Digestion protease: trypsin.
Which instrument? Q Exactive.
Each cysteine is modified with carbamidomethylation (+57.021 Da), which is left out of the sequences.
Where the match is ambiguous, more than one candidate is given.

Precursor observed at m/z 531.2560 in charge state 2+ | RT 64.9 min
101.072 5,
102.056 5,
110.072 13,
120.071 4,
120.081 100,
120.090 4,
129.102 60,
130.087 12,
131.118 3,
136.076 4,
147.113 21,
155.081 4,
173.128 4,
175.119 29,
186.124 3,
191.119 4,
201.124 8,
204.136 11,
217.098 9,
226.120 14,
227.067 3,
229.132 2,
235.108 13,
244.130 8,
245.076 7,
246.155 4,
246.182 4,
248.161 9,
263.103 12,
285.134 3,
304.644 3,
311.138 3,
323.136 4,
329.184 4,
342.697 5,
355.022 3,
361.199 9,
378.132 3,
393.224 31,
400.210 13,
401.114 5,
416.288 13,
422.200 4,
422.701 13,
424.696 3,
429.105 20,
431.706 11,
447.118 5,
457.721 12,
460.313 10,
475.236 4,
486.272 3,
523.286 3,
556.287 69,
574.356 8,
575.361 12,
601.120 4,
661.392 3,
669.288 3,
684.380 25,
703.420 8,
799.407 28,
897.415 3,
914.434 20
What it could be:
1. FDDKYFAR, confident
Modified residues: none
Molecular formula: C50H68N12O14
Monoisotopic mass: 1060.4978 Da
Precursor error: -0.3 ppm
Matched intensity: 52%
Bonds covered: 7 of 7
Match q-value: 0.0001
Order not shown by the fragments: none
Peak annotations:
  120.08 imm(F)
  136.08 imm(Y)
  175.12 y1
  229.13 y2-NH3
  235.11 a2
  244.13 int. DK
  246.16 y2
  263.10 b2
  311.14 int. YF
  342.70 y5^2
  378.13 b3
  393.22 y3
  400.21 y6^2
  457.72 y7^2
  556.29 y4
  669.29 b5
  684.38 y5
  799.41 y6
  897.42 y7-NH3
  914.43 y7